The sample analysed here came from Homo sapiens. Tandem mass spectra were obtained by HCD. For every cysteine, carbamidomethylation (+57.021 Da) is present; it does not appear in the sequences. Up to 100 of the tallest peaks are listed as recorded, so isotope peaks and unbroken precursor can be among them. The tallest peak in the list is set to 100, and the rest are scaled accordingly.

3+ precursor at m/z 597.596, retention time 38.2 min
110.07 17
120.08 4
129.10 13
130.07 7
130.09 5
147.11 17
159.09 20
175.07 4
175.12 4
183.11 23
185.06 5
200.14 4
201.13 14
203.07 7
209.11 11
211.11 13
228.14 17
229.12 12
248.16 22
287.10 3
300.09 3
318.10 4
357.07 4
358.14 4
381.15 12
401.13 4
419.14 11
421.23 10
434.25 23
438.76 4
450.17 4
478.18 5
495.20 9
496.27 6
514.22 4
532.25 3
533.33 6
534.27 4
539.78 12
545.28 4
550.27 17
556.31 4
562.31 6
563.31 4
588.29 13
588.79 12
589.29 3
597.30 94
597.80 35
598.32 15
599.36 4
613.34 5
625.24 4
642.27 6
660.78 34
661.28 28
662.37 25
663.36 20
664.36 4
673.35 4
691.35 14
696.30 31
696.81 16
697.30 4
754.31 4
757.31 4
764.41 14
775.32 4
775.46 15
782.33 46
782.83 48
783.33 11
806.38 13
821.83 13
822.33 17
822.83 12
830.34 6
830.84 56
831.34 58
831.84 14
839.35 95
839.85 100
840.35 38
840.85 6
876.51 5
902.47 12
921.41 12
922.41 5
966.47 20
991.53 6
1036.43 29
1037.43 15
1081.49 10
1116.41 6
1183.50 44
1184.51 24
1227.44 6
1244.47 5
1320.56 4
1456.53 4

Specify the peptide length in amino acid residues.
15 residues in total.

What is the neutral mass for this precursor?
1789.766 Da, calculated as (m/z − 1.00728) × 3.

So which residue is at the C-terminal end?
K, that is, lysine.

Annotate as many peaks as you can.
immonium H: 110.07
immonium F: 120.08
y_1-H2O: 129.10
y_1-NH3: 130.09
y_1: 147.11
immonium W: 159.09
a_2: 200.14
internal AH: 209.11
b_2-NH3: 211.11
b_2: 228.14
y_2: 248.16
internal NGD: 287.10
internal NGDA: 358.14
internal GDAH: 381.15
y_3: 434.25
y_4-NH3: 545.28
y_4: 562.31
y_4 13C: 563.31
y_10++: 660.78
y_10++ 13C: 661.28
y_5-H2O: 673.35
y_5: 691.35
y_11++: 696.30
y_11++ 13C: 696.81
y_11++ 13C2: 697.30
y_13++: 782.33
y_13++ 13C: 782.83
y_13++ 13C2: 783.33
y_6: 806.38
y_14-H2O++: 830.34
y_14-NH3++: 830.84
y_14-NH3++ 13C: 831.34
y_14-NH3++ 13C2: 831.84
y_14++: 839.35
y_14++ 13C: 839.85
y_14++ 13C2: 840.35
y_14++ 13C3: 840.85
y_7: 921.41
y_7 13C: 922.41
y_8: 1036.43
y_8 13C: 1037.43
y_9: 1183.50
y_9 13C: 1184.51
y_10: 1320.56

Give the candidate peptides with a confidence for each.
INGDAHFDDDEQWTK
Certainty: 99%
Another precursor seems to contribute: DSDTLEVMRK (2+), giving b_2 203.07, b_3 318.10, b_4 419.14, y_4 533.33, y_5 662.37, y_6 775.46, y_7 876.51, y_8 991.53